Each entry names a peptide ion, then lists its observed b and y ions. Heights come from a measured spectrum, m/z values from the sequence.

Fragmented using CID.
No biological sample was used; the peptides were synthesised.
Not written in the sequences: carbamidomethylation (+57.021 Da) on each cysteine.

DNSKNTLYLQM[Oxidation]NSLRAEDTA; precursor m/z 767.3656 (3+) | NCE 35
    223.106	1 b4²⁺
    230.077	1 b2
    306.130	3 y3
    317.109	1 b3
    387.193	1 b7²⁺
    388.201	1 y7²⁺
    435.172	2 y4
    445.204	1 b4
    468.725	2 b8²⁺
    506.209	4 y5
    525.267	3 b9²⁺
    559.247	2 b5
    562.256	2 y10²⁺
    589.296	4 b10²⁺
    626.285	5 y11²⁺
    660.295	6 b6
    662.310	13 y6
    682.827	7 y12²⁺
    719.835	8 b12²⁺
    773.379	4 b7
    775.394	3 y7
    819.893	10 b14²⁺
    820.901	4 y14²⁺
    862.427	6 y8
    871.425	4 y15²⁺
    897.944	36 b15²⁺
    928.446	1 y16²⁺
    933.462	31 b16²⁺
    936.442	11 b8
    976.469	5 y9
    992.494	1 y17²⁺
    997.984	100 b17²⁺
    1036.010	2 y18²⁺
    1049.526	5 b9
    1055.497	57 b18²⁺
    1106.021	5 b19²⁺
    1123.505	3 y10
    1177.585	2 b10
    1251.563	2 y11
    1324.620	1 b11
    1364.647	1 y12
    1438.663	1 b12
    1525.695	1 b13
    1527.711	1 y13

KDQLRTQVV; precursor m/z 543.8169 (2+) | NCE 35
    217.155	3 y2
    244.129	10 b2
    321.190	1 b5²⁺
    345.213	1 y3
    358.227	1 y6²⁺
    371.714	3 b6²⁺
    372.188	3 b3
    422.256	1 y7²⁺
    435.743	19 b7²⁺
    446.261	2 y4
    479.769	1 y8²⁺
    485.272	100 b4
    485.277	100 b8²⁺
    602.362	11 y5
    641.373	10 b5
    715.446	11 y6
    742.421	4 b6
    843.505	30 y7
    870.479	7 b7
    958.532	43 y8
    969.548	3 b8

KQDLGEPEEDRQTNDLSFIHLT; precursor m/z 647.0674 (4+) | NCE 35
    233.150	1 y2
    242.150	1 y4²⁺
    257.161	1 b2
    271.650	1 b5²⁺
    315.684	3 y5²⁺
    336.172	1 b6²⁺
    359.200	4 y6²⁺
    370.208	3 y3
    372.188	1 b3
    384.698	1 b7²⁺
    415.742	3 y7²⁺
    449.219	2 b8²⁺
    473.256	1 y8²⁺
    475.892	1 b12³⁺
    482.256	1 y12³⁺
    483.293	14 y4
    485.272	3 b4
    509.574	1 b13³⁺
    513.741	3 b9²⁺
    520.599	1 y13³⁺
    530.277	1 y9²⁺
    542.293	2 b5
    547.589	2 b14³⁺
    563.613	1 y14³⁺
    571.254	2 b10²⁺
    580.801	7 y10²⁺
    606.627	1 y15³⁺
    623.626	13 b16³⁺
    630.361	18 y5
    638.978	23 y16³⁺
    652.636	1 b17³⁺
    671.336	17 b6
    681.992	1 y17³⁺
    701.659	5 b18³⁺
    713.334	4 b12²⁺
    717.393	61 y6
    722.881	1 y12²⁺
    738.694	1 y19³⁺
    739.354	5 b19³⁺
    763.858	6 b13²⁺
    768.389	1 b7
    777.036	1 y20³⁺
    780.394	2 y13²⁺
    785.040	6 b20³⁺
    819.722	1 y21³⁺
    820.879	4 b14²⁺
    822.735	7 b21³⁺
    830.477	3 y7
    844.916	4 y14²⁺
    878.393	100 b15²⁺
    897.431	1 b8
    934.935	18 b16²⁺
    945.504	2 y8
    957.963	3 y16²⁺
    978.451	8 b17²⁺
    1026.474	1 b9
    1051.985	2 b18²⁺
    1059.547	1 y9
    1141.501	1 b10
    1177.056	1 b20²⁺
    1288.653	1 y11

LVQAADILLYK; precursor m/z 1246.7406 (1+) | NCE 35
    412.255	4 b4
    423.260	8 y3
    483.293	7 b5
    536.344	46 y4
    598.320	29 b6
    649.428	63 y5
    711.404	67 b7
    764.455	21 y6
    824.488	100 b8
    835.492	15 y7
    906.529	18 y8
    937.572	74 b9
    1034.588	10 y9
    1100.635	47 b10
    1133.656	1 y10

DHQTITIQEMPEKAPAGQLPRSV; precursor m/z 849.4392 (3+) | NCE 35
    253.093	10 b2
    286.182	1 y5²⁺
    298.145	1 b5²⁺
    348.669	1 b6²⁺
    350.211	5 y6²⁺
    361.219	1 y3
    381.152	7 b3
    405.211	1 b7²⁺
    414.240	1 y8²⁺
    458.272	8 y4
    462.767	5 y9²⁺
    469.241	1 b8²⁺
    482.199	5 b4
    498.285	4 y10²⁺
    533.762	1 b9²⁺
    562.333	3 y11²⁺
    571.356	4 y5
    595.283	6 b5
    599.282	1 b10²⁺
    626.854	2 y12²⁺
    647.808	1 b11²⁺
    675.380	28 y13²⁺
    696.331	4 b6
    699.415	3 y6
    712.330	4 b12²⁺
    740.901	20 y14²⁺
    756.436	9 y7
    776.377	6 b13²⁺
    805.422	17 y15²⁺
    809.415	14 b7
    811.896	17 b14²⁺
    827.473	15 y8
    869.451	12 y16²⁺
    924.451	60 b17²⁺
    924.526	60 y9
    925.993	27 y17²⁺
    937.474	3 b8
    976.517	54 y18²⁺
    988.481	2 b18²⁺
    995.563	19 y10
    1033.059	31 y19²⁺
    1066.516	11 b9
    1083.583	50 y20²⁺
    1093.549	1 b20²⁺
    1123.658	7 y11
    1147.612	100 y21²⁺
    1171.600	1 b21²⁺
    1197.557	12 b10
    1252.701	1 y12
    1294.610	1 b11
    1349.754	10 y13
    1423.652	2 b12
    1480.794	2 y14
    1551.747	1 b13
    1609.837	1 y15
    1622.784	1 b14
    1719.837	1 b15
    1737.895	1 y16

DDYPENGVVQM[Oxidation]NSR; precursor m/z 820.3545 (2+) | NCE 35
    231.061	1 b2
    262.151	1 y2
    376.194	2 y3
    394.124	1 b3
    425.216	1 y7²⁺
    491.177	1 b4
    510.748	1 y9²⁺
    523.229	6 y4
    575.269	1 y10²⁺
    620.220	2 b5
    623.796	100 y11²⁺
    651.288	23 y5
    705.328	17 y12²⁺
    734.263	3 b6
    750.356	29 y6
    762.841	3 y13²⁺
    791.284	2 b7
    849.425	3 y7
    890.353	7 b8
    906.446	12 y8
    989.421	8 b9
    1020.489	9 y9
    1117.480	2 b10
    1149.532	2 y10
    1246.584	8 y11
    1264.515	2 b11
    1378.558	1 b12
    1409.648	1 y12
    1465.590	1 b13

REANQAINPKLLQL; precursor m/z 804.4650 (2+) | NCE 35
    260.160	1 y2
    286.151	1 b2
    357.188	1 b3
    373.245	1 y3
    392.209	1 b7²⁺
    413.263	1 y7²⁺
    449.230	1 b8²⁺
    471.231	2 b4
    486.329	1 y4
    497.757	2 b9²⁺
    505.324	1 y9²⁺
    561.804	2 b10²⁺
    569.353	1 y10²⁺
    599.290	6 b5
    614.424	3 y5
    618.346	30 b11²⁺
    626.375	1 y11²⁺
    670.327	10 b6
    674.888	23 b12²⁺
    711.476	25 y6
    726.414	1 y13²⁺
    738.918	15 b13²⁺
    783.411	57 b7
    825.519	7 y7
    897.454	100 b8
    938.603	1 y8
    994.506	2 b9
    1009.640	2 y9
    1122.601	17 b10
    1137.699	1 y10
    1235.686	9 b11
    1251.742	1 y11
    1322.779	1 y12
    1348.770	7 b12
    1451.822	1 y13
    1476.828	1 b13

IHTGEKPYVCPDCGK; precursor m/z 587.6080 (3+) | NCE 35
    204.134	1 y2
    205.113	1 b4²⁺
    240.100	1 y4²⁺
    251.150	26 b2
    269.635	1 b5²⁺
    288.626	1 y5²⁺
    352.198	4 b3
    364.165	13 y3
    368.641	2 y6²⁺
    382.208	1 b7²⁺
    409.219	1 b4
    418.175	1 y7²⁺
    463.740	1 b8²⁺
    479.192	1 y4
    499.707	1 y8²⁺
    513.274	3 b9²⁺
    548.234	5 y9²⁺
    576.245	28 y5
    593.290	1 b10²⁺
    612.281	5 y10²⁺
    641.816	1 b11²⁺
    666.357	1 b6
    676.802	1 y11²⁺
    699.330	6 b12²⁺
    705.313	25 y12²⁺
    736.275	8 y6
    755.837	100 y13²⁺
    763.410	1 b7
    779.345	1 b13²⁺
    807.856	2 b14²⁺
    824.366	1 y14²⁺
    835.344	3 y7
    926.473	1 b8
    998.407	1 y8
    1025.542	1 b9
    1095.460	4 y9
    1185.572	1 b10
    1223.555	1 y10
    1282.625	1 b11

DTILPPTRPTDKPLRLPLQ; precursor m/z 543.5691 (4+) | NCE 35
    217.082	4 b2
    260.160	1 y2
    322.215	1 y8³⁺
    330.166	4 b3
    357.213	1 y3
    360.557	1 y9³⁺
    370.245	1 y6²⁺
    394.240	1 y10³⁺
    418.771	1 y7²⁺
    426.591	1 y11³⁺
    443.250	5 b4
    445.914	1 b12³⁺
    470.297	1 y4
    478.265	1 b13³⁺
    482.819	1 y8²⁺
    496.282	1 b9²⁺
    512.307	1 y13³⁺
    546.806	1 b10²⁺
    577.009	100 y15³⁺
    590.856	1 y10²⁺
    604.320	1 b11²⁺
    605.688	1 b16³⁺
    614.703	92 y16³⁺
    626.398	1 y5
    637.356	1 b6
    639.382	1 y11²⁺
    652.398	83 y17³⁺
    668.367	1 b12²⁺
    686.081	1 y18³⁺
    716.893	1 b13²⁺
    717.433	1 y12²⁺
    738.403	1 b7
    739.482	1 y6
    773.435	1 b14²⁺
    816.483	1 y14²⁺
    836.535	1 y7
    851.486	1 b15²⁺
    865.010	1 y15²⁺
    894.504	1 b8
    921.552	1 y16²⁺
    956.554	1 b17²⁺
    964.630	1 y8
    991.557	1 b9
    1180.705	1 y10
    1207.632	1 b11

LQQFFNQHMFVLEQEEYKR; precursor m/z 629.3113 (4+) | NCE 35
    199.111	1 y4³⁺
    233.642	1 y3²⁺
    242.126	21 y5³⁺
    242.150	21 b2
    298.164	1 y4²⁺
    303.214	1 y2
    362.685	1 y5²⁺
    365.521	1 y8³⁺
    370.208	6 b3
    398.544	1 y9³⁺
    426.714	4 y6²⁺
    447.566	1 y10³⁺
    466.277	2 y3
    491.235	2 y7²⁺
    491.247	2 y11³⁺
    517.277	3 b4
    522.257	2 b8²⁺
    536.933	5 y12³⁺
    547.777	3 y8²⁺
    579.619	3 y13³⁺
    595.320	2 y4
    597.312	31 y9²⁺
    664.345	7 b5
    670.846	7 y10²⁺
    710.845	2 b11²⁺
    724.362	2 y5
    736.366	6 y11²⁺
    758.365	100 y17³⁺
    767.387	1 b12²⁺
    778.388	1 b6
    780.709	1 b18³⁺
    804.896	8 y12²⁺
    831.909	2 b13²⁺
    852.421	2 y6
    868.925	1 y13²⁺
    895.938	1 b14²⁺
    906.447	1 b7
    925.946	7 y14²⁺
    960.459	1 b15²⁺
    981.464	1 y7
    999.481	11 y15²⁺
    1024.980	1 b16²⁺
    1043.506	1 b8
    1073.015	2 y16²⁺
    1094.548	1 y8
    1106.512	1 b17²⁺
    1170.560	1 b18²⁺
    1174.546	1 b9
    1193.616	1 y9
    1201.073	1 y18²⁺
    1420.683	1 b11
    1533.767	1 b12
    1662.810	1 b13
    1790.868	1 b14

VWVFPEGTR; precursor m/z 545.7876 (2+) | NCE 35
    175.119	1 y1
    276.167	1 y2
    280.145	1 y5²⁺
    286.155	55 b2
    333.188	1 y3
    353.680	1 y6²⁺
    385.223	26 b3
    403.214	1 y7²⁺
    462.231	1 y4
    496.253	7 y8²⁺
    532.292	19 b4
    559.283	42 y5
    629.345	1 b5
    706.352	59 y6
    758.387	1 b6
    805.420	100 y7
    815.409	1 b7
    916.456	1 b8
    991.500	1 y8

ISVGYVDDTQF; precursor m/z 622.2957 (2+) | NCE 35
    201.123	1 b2
    294.145	11 y2
    300.192	2 b3
    357.213	3 b4
    395.193	12 y3
    510.219	20 y4
    520.277	64 b5
    625.246	2 y5
    724.315	100 y6
    734.372	28 b7
    849.399	16 b8
    887.378	5 y7
    944.400	14 y8
    950.447	12 b9
    1043.468	1 y9
    1078.505	89 b10
    1130.500	1 y10

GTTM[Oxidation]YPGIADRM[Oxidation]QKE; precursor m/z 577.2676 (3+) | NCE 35
    260.124	1 b3
    276.128	2 y4²⁺
    276.155	2 y2
    354.179	22 y5²⁺
    404.214	1 y3
    407.159	2 b4
    411.692	3 y6²⁺
    447.211	5 y7²⁺
    503.753	6 y8²⁺
    532.264	3 y9²⁺
    570.223	1 b5
    580.790	21 y10²⁺
    590.277	1 b11²⁺
    662.322	100 y11²⁺
    667.276	1 b6
    707.350	4 y5
    724.297	1 b7
    735.839	95 y12²⁺
    786.363	81 y13²⁺
    791.871	9 b14²⁺
    822.377	2 y6
    837.381	1 b8
    893.415	2 y7
    908.418	1 b9
    1006.499	2 y8
    1023.445	1 b10
    1063.520	1 y9
    1160.573	1 y10

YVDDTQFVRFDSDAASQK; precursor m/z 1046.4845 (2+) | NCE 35
    362.203	9 y3
    378.166	1 b3
    433.241	7 y4
    493.193	2 b4
    504.278	42 y5
    562.770	1 y10²⁺
    562.772	1 b9²⁺
    594.241	3 b5
    612.304	1 y11²⁺
    619.305	4 y6
    636.306	1 b10²⁺
    685.839	2 y12²⁺
    706.337	48 y7
    722.299	3 b6
    737.336	1 b12²⁺
    749.868	5 y13²⁺
    794.849	1 b13²⁺
    800.392	100 y14²⁺
    821.364	11 y8
    830.368	3 b14²⁺
    857.905	65 y15²⁺
    865.886	4 b15²⁺
    869.368	5 b7
    909.402	2 b16²⁺
    915.419	21 y16²⁺
    964.953	5 y17²⁺
    968.432	16 y9
    968.436	16 b8
    973.432	8 b17²⁺
    1124.533	42 y10
    1124.537	42 b9
    1223.601	12 y11
    1271.605	8 b10
    1370.670	16 y12
    1386.632	75 b11
    1473.664	6 b12
    1498.729	4 y13
    1588.691	80 b13
    1599.776	3 y14
    1659.729	18 b14
    1714.803	1 y15
    1730.766	32 b15
    1817.798	10 b16
    1829.830	2 y16
    1928.898	1 y17
    1945.856	8 b17